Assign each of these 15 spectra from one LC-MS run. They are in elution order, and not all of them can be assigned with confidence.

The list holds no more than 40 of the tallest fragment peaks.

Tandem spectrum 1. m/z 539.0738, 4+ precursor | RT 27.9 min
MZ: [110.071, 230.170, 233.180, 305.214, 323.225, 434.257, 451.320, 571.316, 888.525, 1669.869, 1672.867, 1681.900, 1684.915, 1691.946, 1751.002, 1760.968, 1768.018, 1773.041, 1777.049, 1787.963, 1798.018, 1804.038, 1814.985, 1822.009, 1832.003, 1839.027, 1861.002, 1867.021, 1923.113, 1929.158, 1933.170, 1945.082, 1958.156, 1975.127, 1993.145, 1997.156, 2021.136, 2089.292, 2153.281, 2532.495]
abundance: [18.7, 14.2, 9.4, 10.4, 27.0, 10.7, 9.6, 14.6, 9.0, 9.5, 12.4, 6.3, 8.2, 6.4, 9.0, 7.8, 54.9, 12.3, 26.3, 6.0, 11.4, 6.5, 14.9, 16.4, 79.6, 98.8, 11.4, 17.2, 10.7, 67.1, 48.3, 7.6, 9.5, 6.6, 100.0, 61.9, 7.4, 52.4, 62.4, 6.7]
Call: (tmtpro)-K(tmtpro)C(cam)DK(tmtpro)EEK(tmtpro)
Reliability: 60%
Peak annotations:
| m/z | ion |
|---|---|
| 305.214 | tag ion |
| 451.320 | y1 |
| 2153.281 | parent |

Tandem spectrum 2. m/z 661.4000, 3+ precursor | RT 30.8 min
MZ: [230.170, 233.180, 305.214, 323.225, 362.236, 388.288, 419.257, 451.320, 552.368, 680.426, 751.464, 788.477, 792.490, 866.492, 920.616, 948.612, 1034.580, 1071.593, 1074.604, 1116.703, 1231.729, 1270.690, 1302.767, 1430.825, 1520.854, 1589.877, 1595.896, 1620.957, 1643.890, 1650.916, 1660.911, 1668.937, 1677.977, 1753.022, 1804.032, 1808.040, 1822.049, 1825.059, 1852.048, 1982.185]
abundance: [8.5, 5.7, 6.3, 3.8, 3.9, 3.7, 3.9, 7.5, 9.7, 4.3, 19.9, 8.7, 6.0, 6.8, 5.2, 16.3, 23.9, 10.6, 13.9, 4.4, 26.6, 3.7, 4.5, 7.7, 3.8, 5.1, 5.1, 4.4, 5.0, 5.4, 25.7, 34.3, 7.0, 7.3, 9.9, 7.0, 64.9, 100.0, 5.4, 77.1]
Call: (tmtpro)-GGPK(tmtpro)PADAQTK(tmtpro)
Reliability: 99%
Peak annotations:
| m/z | ion |
|---|---|
| 305.214 | tag ion |
| 362.236 | b1 |
| 419.257 | b2 |
| 451.320 | y1 |
| 552.368 | y2 |
| 680.426 | y3 |
| 751.464 | y4 |
| 866.492 | y5 |
| 920.616 | a4 |
| 948.612 | b4 |
| 1034.580 | y7 |
| 1116.703 | b6 |
| 1231.729 | b7 |
| 1302.767 | b8 |
| 1430.825 | b9 |
| 1620.957 | y10 |
| 1982.185 | parent |

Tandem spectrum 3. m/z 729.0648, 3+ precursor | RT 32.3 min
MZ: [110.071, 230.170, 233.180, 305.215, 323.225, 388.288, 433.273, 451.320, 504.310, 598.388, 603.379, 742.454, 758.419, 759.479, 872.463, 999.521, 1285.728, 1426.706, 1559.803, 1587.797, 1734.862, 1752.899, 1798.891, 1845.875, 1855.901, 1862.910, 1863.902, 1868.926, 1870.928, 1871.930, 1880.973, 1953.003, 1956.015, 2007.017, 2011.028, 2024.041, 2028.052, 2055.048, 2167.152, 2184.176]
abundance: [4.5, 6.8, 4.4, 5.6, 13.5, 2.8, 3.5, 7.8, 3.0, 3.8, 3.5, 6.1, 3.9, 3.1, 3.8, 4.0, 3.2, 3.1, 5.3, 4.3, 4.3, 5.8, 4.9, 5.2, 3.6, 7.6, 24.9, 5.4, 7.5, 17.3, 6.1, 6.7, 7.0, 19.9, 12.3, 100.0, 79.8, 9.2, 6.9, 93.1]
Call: (tmtpro)-QAVRPSNQQNC(cam)FK(tmtpro)
Reliability: 90%
Peak annotations:
| m/z | ion |
|---|---|
| 305.215 | tag ion |
| 433.273 | b1 |
| 451.320 | y1 |
| 504.310 | b2 |
| 598.388 | y2 |
| 603.379 | b3 |
| 742.454 | b4-NH3 |
| 758.419 | y3 |
| 759.479 | b4 |
| 872.463 | y4 |
| 1426.706 | y9 |
| 1559.803 | a11 |
| 1587.797 | b11 |
| 1734.862 | b12 |
| 1752.899 | y12 |

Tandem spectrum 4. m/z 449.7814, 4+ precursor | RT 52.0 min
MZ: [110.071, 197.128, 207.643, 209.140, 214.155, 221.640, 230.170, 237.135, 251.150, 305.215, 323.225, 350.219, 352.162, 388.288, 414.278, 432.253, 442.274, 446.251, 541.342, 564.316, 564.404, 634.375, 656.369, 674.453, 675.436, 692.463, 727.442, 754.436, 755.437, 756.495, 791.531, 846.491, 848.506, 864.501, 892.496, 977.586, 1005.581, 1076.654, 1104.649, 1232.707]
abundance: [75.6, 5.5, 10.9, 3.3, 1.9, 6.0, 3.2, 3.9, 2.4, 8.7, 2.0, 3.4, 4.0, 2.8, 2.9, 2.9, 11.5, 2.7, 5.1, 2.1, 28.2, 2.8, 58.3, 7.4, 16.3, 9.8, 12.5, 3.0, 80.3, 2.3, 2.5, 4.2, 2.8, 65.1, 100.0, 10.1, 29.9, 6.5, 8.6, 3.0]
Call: (tmtpro)-HVDVHLVQLK(tmtpro)
Reliability: 99%
Peak annotations:
| m/z | ion |
|---|---|
| 110.071 | Imm-H |
| 209.140 | internal VH-CO |
| 221.640 | b1^2 |
| 237.135 | internal VH |
| 251.150 | internal HL |
| 305.215 | tag ion |
| 350.219 | internal VHL |
| 352.162 | internal DVH |
| 414.278 | a1 |
| 442.274 | b1 |
| 541.342 | b2 |
| 564.404 | y2 |
| 656.369 | b3 |
| 674.453 | y3-H2O |
| 675.436 | y3-NH3 |
| 692.463 | y3 |
| 727.442 | a4 |
| 755.437 | b4 |
| 791.531 | y4 |
| 864.501 | a5 |
| 892.496 | b5 |
| 977.586 | a6 |
| 1005.581 | b6 |
| 1076.654 | a7 |
| 1104.649 | b7 |
| 1232.707 | b8 |

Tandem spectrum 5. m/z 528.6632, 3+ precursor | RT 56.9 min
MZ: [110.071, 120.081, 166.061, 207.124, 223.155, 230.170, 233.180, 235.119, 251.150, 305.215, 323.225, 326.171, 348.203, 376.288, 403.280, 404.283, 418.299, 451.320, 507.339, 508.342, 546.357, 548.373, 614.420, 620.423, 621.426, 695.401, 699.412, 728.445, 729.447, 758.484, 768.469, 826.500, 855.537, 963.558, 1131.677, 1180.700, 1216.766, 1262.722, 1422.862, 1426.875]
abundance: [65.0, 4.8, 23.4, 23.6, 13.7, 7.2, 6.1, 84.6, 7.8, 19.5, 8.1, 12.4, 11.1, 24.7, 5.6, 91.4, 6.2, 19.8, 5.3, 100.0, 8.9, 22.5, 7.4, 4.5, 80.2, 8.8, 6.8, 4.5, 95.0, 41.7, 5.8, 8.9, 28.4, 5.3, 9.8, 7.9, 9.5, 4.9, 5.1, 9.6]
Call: (tmtpro)-VPLDPHIGK(tmtpro)
Reliability: 99%
Peak annotations:
| m/z | ion |
|---|---|
| 110.071 | Imm-H |
| 207.124 | internal PH-CO |
| 223.155 | internal HI-CO |
| 235.119 | internal PH |
| 251.150 | internal HI |
| 305.215 | tag ion |
| 326.171 | internal PLD |
| 348.203 | internal PHI |
| 376.288 | a1 |
| 404.283 | b1 |
| 451.320 | y1 |
| 508.342 | y2 |
| 614.420 | b3 |
| 621.426 | y3 |
| 729.447 | b4 |
| 758.484 | y4 |
| 826.500 | b5 |
| 855.537 | y5 |
| 963.558 | b6 |
| 1180.700 | y8 |

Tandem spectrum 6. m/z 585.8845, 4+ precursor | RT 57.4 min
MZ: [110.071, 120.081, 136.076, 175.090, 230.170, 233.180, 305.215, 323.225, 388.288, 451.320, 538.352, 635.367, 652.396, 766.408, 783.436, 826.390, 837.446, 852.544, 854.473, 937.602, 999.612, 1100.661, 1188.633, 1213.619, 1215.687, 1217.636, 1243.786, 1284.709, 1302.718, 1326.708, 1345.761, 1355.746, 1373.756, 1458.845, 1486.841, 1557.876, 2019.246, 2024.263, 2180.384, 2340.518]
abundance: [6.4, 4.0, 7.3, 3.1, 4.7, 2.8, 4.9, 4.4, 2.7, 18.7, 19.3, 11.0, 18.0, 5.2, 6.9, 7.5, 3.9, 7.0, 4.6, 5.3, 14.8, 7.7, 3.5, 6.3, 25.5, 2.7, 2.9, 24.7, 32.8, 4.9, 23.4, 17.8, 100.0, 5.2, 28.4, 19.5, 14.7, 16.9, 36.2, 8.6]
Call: (tmtpro)-K(tmtpro)FSK(tmtpro)PLYLK(tmtpro)
Reliability: 90%
Peak annotations:
| m/z | ion |
|---|---|
| 120.081 | Imm-F |
| 136.076 | Imm-Y |
| 305.215 | tag ion |
| 451.320 | y1 |
| 937.602 | y5 |
| 2340.518 | parent |

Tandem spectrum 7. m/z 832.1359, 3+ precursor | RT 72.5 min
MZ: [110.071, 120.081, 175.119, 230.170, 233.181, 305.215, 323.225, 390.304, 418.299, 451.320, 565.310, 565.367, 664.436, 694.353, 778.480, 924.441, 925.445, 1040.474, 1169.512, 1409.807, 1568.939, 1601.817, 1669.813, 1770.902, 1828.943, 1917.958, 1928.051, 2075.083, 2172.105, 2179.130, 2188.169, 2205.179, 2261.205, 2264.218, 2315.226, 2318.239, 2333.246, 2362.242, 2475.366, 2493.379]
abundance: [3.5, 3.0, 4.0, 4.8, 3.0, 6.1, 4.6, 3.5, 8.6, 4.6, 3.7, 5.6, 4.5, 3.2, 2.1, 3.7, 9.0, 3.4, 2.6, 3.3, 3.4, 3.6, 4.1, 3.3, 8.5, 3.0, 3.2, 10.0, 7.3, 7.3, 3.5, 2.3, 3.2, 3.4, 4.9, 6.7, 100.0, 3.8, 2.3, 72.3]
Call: (tmtpro)-ETYPALRPEANPLTWK(tmtpro)
Reliability: 60%
Could also be: (tmtpro)-TQM(ox)DQLGRRPWSLGPK(tmtpro) (confidence 5%)
Peak annotations (top candidate):
| m/z | ion |
|---|---|
| 305.215 | tag ion |
| 451.320 | y1 |
Likely interfering peptide: (tmtpro)-IFVGGIK(tmtpro)EDTEEYNLR, 3+, precursor 831.13. Ions: y1 175.119, y4 565.310, b2 565.367, b3 664.436, y5 694.353, b5 778.480, y7 924.441

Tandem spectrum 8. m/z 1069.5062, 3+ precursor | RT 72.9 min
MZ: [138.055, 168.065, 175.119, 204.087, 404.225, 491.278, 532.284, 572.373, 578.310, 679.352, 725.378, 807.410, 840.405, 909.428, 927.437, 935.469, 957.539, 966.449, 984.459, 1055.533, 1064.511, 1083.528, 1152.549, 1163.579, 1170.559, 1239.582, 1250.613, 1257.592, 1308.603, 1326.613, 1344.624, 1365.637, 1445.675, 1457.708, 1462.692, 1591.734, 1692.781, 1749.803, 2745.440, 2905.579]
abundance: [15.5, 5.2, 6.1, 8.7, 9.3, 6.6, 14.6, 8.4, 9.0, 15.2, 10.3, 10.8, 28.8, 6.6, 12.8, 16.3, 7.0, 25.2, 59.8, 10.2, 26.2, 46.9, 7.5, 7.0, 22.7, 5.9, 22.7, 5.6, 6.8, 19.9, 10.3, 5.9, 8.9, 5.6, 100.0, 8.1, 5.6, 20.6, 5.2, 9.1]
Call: (tmtpro)-GESFDSGVSSSIGTEPDSVEQQFGAGATR
Reliability: 99%
Peak annotations:
| m/z | ion |
|---|---|
| 175.119 | y1 |
| 404.225 | y4 |
| 491.278 | b2 |
| 532.284 | y6 |
| 578.310 | b3 |
| 679.352 | y7 |
| 725.378 | b4 |
| 807.410 | y8 |
| 840.405 | b5 |
| 909.428 | b6-H2O |
| 927.437 | b6 |
| 935.469 | y9 |
| 966.449 | b7-H2O |
| 984.459 | b7 |
| 1055.533 | a8 |
| 1064.511 | y10 |
| 1083.528 | b8 |
| 1152.549 | b9-H2O |
| 1163.579 | y11 |
| 1170.559 | b9 |
| 1239.582 | b10-H2O |
| 1250.613 | y12 |
| 1257.592 | b10 |
| 1326.613 | b11-H2O |
| 1344.624 | b11 |
| 1365.637 | y13 |
| 1445.675 | y14-NH3 |
| 1457.708 | b12 |
| 1462.692 | y14 |
| 1591.734 | y15 |
| 1692.781 | y16 |
| 1749.803 | y17 |

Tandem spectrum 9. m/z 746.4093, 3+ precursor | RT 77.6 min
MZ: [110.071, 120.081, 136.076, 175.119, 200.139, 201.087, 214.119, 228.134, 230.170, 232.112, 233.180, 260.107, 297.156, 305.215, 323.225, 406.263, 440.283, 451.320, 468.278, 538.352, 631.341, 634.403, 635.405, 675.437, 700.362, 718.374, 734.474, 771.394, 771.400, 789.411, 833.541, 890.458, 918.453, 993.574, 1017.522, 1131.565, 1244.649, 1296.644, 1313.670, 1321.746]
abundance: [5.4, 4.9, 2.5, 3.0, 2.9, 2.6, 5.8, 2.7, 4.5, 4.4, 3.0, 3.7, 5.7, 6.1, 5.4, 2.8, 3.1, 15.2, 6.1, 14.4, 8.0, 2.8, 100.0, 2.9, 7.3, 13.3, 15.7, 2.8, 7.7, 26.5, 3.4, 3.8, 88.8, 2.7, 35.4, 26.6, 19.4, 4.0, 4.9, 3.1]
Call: (tmtpro)-YYSAEVNLC(cam)VVPSK(tmtpro)
Reliability: 99%
Peak annotations:
| m/z | ion |
|---|---|
| 136.076 | Imm-Y |
| 200.139 | internal NL-CO |
| 201.087 | internal AE |
| 214.119 | internal VN |
| 228.134 | internal NL |
| 232.112 | internal C(cam)V-CO |
| 260.107 | internal C(cam)V |
| 305.215 | tag ion |
| 440.283 | a1 |
| 451.320 | y1 |
| 468.278 | b1 |
| 538.352 | y2 |
| 631.341 | b2 |
| 635.405 | y3 |
| 700.362 | b3-H2O |
| 718.374 | b3 |
| 734.474 | y4 |
| 771.400 | b4-H2O |
| 789.411 | b4 |
| 833.541 | y5 |
| 890.458 | a5 |
| 918.453 | b5 |
| 993.574 | y6 |
| 1017.522 | b6 |
| 1131.565 | b7 |
| 1244.649 | b8 |

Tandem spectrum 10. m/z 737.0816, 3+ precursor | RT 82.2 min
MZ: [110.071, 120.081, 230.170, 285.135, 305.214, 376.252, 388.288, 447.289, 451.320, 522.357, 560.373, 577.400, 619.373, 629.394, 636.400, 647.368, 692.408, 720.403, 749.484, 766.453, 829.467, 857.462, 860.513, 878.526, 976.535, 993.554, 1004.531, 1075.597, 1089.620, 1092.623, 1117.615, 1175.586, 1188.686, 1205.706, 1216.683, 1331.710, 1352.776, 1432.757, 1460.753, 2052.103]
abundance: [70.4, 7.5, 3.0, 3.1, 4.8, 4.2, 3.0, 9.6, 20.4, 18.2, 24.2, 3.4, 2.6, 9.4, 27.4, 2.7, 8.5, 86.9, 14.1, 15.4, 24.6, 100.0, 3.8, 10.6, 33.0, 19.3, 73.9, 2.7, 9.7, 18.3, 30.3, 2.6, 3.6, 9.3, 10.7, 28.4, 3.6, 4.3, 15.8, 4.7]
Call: (tmtpro)-AALC(cam)HFIVDELNAK(tmtpro)
Reliability: 99%
Peak annotations:
| m/z | ion |
|---|---|
| 110.071 | Imm-H |
| 120.081 | Imm-F |
| 285.135 | internal HF |
| 305.214 | tag ion |
| 376.252 | b1 |
| 447.289 | b2 |
| 451.320 | y1 |
| 522.357 | y2 |
| 560.373 | b3 |
| 619.373 | y3-NH3 |
| 636.400 | y3 |
| 692.408 | a4 |
| 720.403 | b4 |
| 749.484 | y4 |
| 829.467 | a5 |
| 857.462 | b5 |
| 860.513 | y5-H2O |
| 878.526 | y5 |
| 976.535 | y6-NH3 |
| 993.554 | y6 |
| 1004.531 | b6 |
| 1075.597 | y7-NH3 |
| 1089.620 | a7 |
| 1092.623 | y7 |
| 1117.615 | b7 |
| 1188.686 | y8-NH3 |
| 1205.706 | y8 |
| 1216.683 | b8 |
| 1331.710 | b9 |
| 1352.776 | y9 |
| 1432.757 | a10 |
| 1460.753 | b10 |

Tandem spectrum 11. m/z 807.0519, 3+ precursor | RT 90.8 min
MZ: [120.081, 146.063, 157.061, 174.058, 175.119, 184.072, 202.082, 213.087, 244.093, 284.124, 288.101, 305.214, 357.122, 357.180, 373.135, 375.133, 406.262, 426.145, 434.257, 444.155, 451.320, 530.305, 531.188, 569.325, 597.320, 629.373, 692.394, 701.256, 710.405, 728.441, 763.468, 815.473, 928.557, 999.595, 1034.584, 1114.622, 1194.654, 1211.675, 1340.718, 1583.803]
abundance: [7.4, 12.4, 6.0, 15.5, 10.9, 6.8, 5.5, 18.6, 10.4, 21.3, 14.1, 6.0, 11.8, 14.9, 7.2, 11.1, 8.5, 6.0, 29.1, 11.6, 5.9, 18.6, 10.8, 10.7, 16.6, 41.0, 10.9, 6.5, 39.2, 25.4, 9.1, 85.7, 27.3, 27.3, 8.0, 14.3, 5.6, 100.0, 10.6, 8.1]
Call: (ac)-MNSSSSTVNEEPDALSVVNQLR
Reliability: 99%
Peak annotations:
| m/z | ion |
|---|---|
| 146.063 | a1 |
| 174.058 | b1 |
| 175.119 | y1 |
| 184.072 | internal NS-H2O |
| 202.082 | internal NS |
| 213.087 | internal PD |
| 244.093 | internal NE |
| 284.124 | internal PDA |
| 288.101 | b2 |
| 357.122 | b3-H2O |
| 373.135 | internal NEE |
| 375.133 | b3 |
| 444.155 | b4-H2O |
| 530.305 | y4 |
| 531.188 | b5-H2O |
| 629.373 | y5 |
| 728.441 | y6 |
| 815.473 | y7 |
| 928.557 | y8 |
| 999.595 | y9 |
| 1114.622 | y10 |
| 1194.654 | y11-NH3 |
| 1211.675 | y11 |
| 1340.718 | y12 |
| 1583.803 | y14 |

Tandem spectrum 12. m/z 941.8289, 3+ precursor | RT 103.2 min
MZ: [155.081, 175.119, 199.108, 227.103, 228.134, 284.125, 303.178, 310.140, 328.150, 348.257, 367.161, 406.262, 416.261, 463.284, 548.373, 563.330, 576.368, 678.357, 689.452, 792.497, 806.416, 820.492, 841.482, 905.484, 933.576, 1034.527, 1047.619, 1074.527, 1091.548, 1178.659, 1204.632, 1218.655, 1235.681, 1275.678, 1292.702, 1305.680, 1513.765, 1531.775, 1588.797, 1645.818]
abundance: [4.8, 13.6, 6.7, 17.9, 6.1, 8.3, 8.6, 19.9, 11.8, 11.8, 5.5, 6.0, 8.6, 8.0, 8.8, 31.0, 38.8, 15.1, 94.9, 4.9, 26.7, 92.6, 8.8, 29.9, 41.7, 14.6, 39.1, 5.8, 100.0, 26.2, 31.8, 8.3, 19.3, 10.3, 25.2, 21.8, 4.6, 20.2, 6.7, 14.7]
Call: (tmtpro)-TGILMLNMGGPETLGEVQDFLQR
Reliability: 99%
Peak annotations:
| m/z | ion |
|---|---|
| 155.081 | internal GP |
| 175.119 | y1 |
| 199.108 | internal PE-CO |
| 227.103 | internal PE |
| 228.134 | internal LN |
| 284.125 | internal GPE |
| 303.178 | y2 |
| 310.140 | internal PET-H2O |
| 328.150 | internal PET |
| 406.262 | b1 |
| 416.261 | y3 |
| 463.284 | b2 |
| 548.373 | a3 |
| 563.330 | y4 |
| 576.368 | b3 |
| 678.357 | y5 |
| 689.452 | b4 |
| 792.497 | a5 |
| 806.416 | y6 |
| 820.492 | b5 |
| 905.484 | y7 |
| 933.576 | b6 |
| 1034.527 | y8 |
| 1047.619 | b7 |
| 1074.527 | y9-NH3 |
| 1091.548 | y9 |
| 1178.659 | b8 |
| 1204.632 | y10 |
| 1218.655 | b9-NH3 |
| 1235.681 | b9 |
| 1275.678 | b10-NH3 |
| 1292.702 | b10 |
| 1305.680 | y11 |
| 1513.765 | y13-H2O |
| 1531.775 | y13 |
| 1588.797 | y14 |
| 1645.818 | y15 |

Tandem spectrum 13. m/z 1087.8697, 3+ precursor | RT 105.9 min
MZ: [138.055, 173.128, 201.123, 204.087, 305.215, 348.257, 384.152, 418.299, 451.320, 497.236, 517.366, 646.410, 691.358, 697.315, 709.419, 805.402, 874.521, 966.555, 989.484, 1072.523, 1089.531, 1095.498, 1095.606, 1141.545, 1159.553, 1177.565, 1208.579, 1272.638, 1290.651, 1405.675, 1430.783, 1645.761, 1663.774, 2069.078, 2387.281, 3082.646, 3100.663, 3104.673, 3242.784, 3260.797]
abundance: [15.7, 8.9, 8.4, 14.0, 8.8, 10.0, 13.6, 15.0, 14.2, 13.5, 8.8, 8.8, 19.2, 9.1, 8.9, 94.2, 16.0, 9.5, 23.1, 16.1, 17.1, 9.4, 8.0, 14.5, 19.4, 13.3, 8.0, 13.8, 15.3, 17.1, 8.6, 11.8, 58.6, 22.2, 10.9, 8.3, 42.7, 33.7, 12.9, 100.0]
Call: (tmtpro)-QEENPSTSLDSNGAALPDGNIAESLESLV
Reliability: 90%
Peak annotations:
| m/z | ion |
|---|---|
| 305.215 | tag ion |
| 384.152 | internal PDGN |
| 497.236 | internal PDGNI |
| 691.358 | b3 |
| 805.402 | b4 |
| 989.484 | b6 |
| 1072.523 | b7-H2O |
| 1159.553 | b8-H2O |
| 1177.565 | b8 |
| 1272.638 | b9-H2O |
| 1290.651 | b9 |
| 1405.675 | b10 |
| 1645.761 | b13-H2O |
| 1663.774 | b13 |

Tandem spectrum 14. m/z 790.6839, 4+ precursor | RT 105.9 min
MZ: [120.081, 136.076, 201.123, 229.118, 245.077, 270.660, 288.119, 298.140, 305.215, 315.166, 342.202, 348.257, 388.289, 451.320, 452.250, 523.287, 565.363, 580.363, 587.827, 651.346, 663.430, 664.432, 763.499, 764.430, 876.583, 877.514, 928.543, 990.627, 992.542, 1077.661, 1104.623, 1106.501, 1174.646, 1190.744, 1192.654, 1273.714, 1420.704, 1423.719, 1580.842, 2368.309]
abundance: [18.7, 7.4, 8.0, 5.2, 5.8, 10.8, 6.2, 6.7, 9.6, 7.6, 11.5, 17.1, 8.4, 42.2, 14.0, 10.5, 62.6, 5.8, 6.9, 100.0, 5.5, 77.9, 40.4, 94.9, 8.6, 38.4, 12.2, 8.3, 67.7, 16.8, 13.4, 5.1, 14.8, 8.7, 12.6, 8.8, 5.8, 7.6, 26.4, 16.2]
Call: (tmtpro)-M(ox)AQLLDLSVDESEAFLSNLVVNK(tmtpro)
Reliability: 99%
Peak annotations:
| m/z | ion |
|---|---|
| 120.081 | Imm-F |
| 201.123 | internal LS |
| 229.118 | internal LD |
| 245.077 | internal DE |
| 288.119 | internal SEA |
| 305.215 | tag ion |
| 315.166 | internal LSN |
| 342.202 | internal LLD |
| 451.320 | y1 |
| 452.250 | b1 |
| 523.287 | b2 |
| 565.363 | y2 |
| 651.346 | b3 |
| 664.432 | y3 |
| 763.499 | y4 |
| 764.430 | b4 |
| 876.583 | y5 |
| 877.514 | b5 |
| 928.543 | b6-CH4SO |
| 990.627 | y6 |
| 992.542 | b6 |
| 1077.661 | y7 |
| 1174.646 | b8-H2O |
| 1190.744 | y8 |
| 1192.654 | b8 |
| 1273.714 | b9-H2O |

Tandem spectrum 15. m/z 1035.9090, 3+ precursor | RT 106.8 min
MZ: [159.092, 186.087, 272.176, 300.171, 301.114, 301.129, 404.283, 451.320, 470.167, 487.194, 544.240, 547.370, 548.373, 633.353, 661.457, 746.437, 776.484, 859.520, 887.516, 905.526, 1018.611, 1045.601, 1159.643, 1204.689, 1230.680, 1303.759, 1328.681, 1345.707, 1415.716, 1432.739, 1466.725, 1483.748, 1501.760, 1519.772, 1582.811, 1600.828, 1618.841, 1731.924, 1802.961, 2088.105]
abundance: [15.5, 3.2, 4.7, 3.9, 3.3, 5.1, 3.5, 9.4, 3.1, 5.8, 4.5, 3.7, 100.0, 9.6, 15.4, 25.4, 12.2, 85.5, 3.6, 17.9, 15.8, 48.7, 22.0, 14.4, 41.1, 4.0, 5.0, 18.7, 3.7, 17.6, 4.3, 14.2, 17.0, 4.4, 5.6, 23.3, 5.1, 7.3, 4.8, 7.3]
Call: (tmtpro)-VNDLLWNADSSVLAVWLEDLPK(tmtpro)
Reliability: 99%
Peak annotations:
| m/z | ion |
|---|---|
| 159.092 | Imm-W |
| 186.087 | internal NA |
| 272.176 | internal LW-CO |
| 300.171 | internal LW |
| 301.114 | internal NAD |
| 301.129 | internal WN |
| 404.283 | b1 |
| 451.320 | y1 |
| 487.194 | internal WNAD |
| 544.240 | internal WLED |
| 548.373 | y2 |
| 633.353 | b3 |
| 661.457 | y3 |
| 746.437 | b4 |
| 776.484 | y4 |
| 859.520 | b5 |
| 887.516 | y5-H2O |
| 905.526 | y5 |
| 1018.611 | y6 |
| 1045.601 | b6 |
| 1159.643 | b7 |
| 1204.689 | y7 |
| 1230.680 | b8 |
| 1303.759 | y8 |
| 1328.681 | b9-NH3 |
| 1345.707 | b9 |
| 1415.716 | b10-NH3 |
| 1432.739 | b10 |
| 1501.760 | b11-H2O |
| 1519.772 | b11 |
| 1600.828 | b12-H2O |
| 1618.841 | b12 |
| 1731.924 | b13 |
| 1802.961 | b14 |
| 2088.105 | b16 |

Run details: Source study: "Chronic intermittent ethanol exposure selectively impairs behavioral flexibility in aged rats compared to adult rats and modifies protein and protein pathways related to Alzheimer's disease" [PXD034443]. Derived from Rattus norvegicus. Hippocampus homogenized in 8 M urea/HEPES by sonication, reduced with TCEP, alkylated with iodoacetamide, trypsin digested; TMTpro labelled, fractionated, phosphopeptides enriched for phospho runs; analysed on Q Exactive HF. Enzyme used for proteolysis: trypsin. Measured on Q Exactive HF.